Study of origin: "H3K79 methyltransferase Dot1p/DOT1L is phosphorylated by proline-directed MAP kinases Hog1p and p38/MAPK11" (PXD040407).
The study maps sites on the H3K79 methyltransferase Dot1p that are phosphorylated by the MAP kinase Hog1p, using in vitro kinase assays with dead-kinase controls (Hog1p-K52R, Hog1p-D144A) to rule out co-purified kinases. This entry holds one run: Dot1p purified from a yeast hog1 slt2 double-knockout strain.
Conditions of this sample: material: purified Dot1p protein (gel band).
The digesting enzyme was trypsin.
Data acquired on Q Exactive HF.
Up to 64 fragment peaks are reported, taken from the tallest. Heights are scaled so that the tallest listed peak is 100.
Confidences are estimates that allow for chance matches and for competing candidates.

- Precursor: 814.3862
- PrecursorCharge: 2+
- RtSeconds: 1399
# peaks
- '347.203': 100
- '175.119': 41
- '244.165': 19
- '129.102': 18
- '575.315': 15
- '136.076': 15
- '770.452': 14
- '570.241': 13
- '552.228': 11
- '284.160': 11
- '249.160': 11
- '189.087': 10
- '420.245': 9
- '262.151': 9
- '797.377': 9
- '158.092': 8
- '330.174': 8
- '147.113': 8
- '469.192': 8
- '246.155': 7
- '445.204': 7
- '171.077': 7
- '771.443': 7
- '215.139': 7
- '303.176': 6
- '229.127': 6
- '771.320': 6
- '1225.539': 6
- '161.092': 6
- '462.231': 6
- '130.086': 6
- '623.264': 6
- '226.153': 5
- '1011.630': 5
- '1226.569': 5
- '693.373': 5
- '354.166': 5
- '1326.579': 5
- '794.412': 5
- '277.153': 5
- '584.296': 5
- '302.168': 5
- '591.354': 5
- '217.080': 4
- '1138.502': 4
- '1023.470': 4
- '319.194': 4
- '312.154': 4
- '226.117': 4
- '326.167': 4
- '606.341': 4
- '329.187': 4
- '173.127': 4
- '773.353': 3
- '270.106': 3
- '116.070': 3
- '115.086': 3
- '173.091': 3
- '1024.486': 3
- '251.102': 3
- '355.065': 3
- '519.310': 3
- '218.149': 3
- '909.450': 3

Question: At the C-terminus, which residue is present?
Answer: K, lysine.

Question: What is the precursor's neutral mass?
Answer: The m/z less the proton mass (1.00728), all multiplied by 2, is 1626.758 Da.

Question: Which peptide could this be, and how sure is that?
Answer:
#1 TSLTSDNDTSSVTTAK, probability 0.99

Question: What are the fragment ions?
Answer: y1-H2O (129.102); y1-NH3 (130.086); y1 (147.113); a2 (161.092); b2-H2O (171.077); b2 (189.087); y2 (218.149); b3-H2O (284.160); b3 (302.168); y3 (319.194); y4 (420.245); y5 (519.310); y6 (606.341); y7 (693.373); y8 (794.412); y9 (909.450); y10 (1023.470); y11 (1138.502); y12 (1225.539); y13 (1326.579)

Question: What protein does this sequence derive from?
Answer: Histone-lysine N-methyltransferase, H3 lysine-79 specific (DOT1, Q04089), residues 223 to 238.

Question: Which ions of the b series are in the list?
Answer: b2 and b3.

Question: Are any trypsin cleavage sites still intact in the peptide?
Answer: No site was missed.

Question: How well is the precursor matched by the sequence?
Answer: The calculated m/z comes out at 814.3865, for an error of -0.4 ppm.